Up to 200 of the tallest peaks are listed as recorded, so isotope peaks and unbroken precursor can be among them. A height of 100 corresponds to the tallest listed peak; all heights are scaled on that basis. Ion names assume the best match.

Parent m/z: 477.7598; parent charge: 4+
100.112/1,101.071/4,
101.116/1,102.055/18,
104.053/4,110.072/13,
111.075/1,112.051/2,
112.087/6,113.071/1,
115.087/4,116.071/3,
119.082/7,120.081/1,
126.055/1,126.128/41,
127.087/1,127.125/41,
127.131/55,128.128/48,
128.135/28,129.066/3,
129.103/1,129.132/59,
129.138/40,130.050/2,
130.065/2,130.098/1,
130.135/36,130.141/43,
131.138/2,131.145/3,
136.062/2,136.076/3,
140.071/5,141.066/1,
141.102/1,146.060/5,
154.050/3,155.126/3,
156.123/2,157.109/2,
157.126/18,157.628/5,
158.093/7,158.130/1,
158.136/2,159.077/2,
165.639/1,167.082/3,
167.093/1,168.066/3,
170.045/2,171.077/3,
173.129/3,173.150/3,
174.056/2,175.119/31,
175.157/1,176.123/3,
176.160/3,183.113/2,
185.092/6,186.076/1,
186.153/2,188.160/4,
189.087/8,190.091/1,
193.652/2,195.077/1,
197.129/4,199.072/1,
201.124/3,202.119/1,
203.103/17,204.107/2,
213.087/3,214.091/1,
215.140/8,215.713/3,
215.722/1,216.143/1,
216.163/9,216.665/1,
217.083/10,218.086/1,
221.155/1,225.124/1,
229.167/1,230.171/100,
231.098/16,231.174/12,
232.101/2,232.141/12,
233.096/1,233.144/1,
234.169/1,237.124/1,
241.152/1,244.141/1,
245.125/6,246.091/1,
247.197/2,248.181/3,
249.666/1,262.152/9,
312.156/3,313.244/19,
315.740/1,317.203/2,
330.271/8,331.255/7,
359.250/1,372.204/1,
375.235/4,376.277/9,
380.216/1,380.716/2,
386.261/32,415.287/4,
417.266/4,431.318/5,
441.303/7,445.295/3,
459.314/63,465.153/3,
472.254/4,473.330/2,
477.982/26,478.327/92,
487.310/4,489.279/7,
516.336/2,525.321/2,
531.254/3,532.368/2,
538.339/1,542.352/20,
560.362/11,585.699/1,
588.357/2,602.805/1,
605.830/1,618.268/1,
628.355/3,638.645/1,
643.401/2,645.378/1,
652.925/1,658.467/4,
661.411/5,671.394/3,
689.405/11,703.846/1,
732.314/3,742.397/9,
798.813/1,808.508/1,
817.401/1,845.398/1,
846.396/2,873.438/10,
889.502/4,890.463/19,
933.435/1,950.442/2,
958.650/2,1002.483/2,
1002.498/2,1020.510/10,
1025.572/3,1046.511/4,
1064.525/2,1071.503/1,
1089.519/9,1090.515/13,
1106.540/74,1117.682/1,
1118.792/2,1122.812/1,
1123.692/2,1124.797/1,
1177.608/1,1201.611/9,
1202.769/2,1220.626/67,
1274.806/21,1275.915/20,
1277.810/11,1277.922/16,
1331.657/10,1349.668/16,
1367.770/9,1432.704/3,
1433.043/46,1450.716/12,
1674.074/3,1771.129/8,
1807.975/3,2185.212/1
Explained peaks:
imm E	102.055
imm M	104.053
imm R-NH3	112.087
tag reporter	126.128
tag reporter	127.125
tag reporter	127.131
tag reporter	128.128
tag reporter	128.135
tag reporter	129.132
tag reporter	129.138
tag reporter	130.135
tag reporter	130.141
tag reporter	131.138
tag reporter	131.145
y1-H2O	157.109
y1-NH3	158.093
y1	175.119
y1 13C	176.123
b2-H2O 2+	221.155
cleaved tag	230.171
cleaved tag 13C	231.174
y2-H2O	244.141
y2-NH3	245.125
y2	262.152
y3	375.235
y6 2+	380.216
a2	431.318
b2-H2O	441.303
b2	459.314
y4-NH3	472.254
y4	489.279
a3	532.368
b3-H2O	542.352
b3	560.362
int K[TMT6plex]TE	588.357
y5-NH3	628.355
y5	645.378
a4	661.411
b4-H2O	671.394
b4	689.405
y6-NH3	742.397
y7-NH3	873.438
y7	890.463
y8-NH3	1002.483
y9-NH3	1089.519
y9	1106.540
y10-H2O	1201.611
Match: TK[TMT6plex]TEISEMNRNISR
Certainty: very strong
Other contenders: nothing close
Calculated monoisotopic mass: 1907.0097 Da | Error: +0.2 ppm | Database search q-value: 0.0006 | Protein match: Keratin, type II cytoskeletal 8 (KRT8, P05787) | Protein positions: 303-316 | Taxon: Homo sapiens

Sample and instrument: Species of origin: Homo sapiens. Experimental condition: strain: iPSC line with NKX2-1 GFP and SFTPC tdTomato reporters; material: iPSC-derived alveolar epithelial type 2 cells; genotype: doxycycline-inducible KRAS G12D in AAVS1; extract: whole proteome; tmt mix: doxycycline vs vehicle. The enzyme used for digestion was trypsin. What were the spectra measured on? Q Exactive HF-X. Fragments with a clear isotope pattern were recalculated as singly charged ions.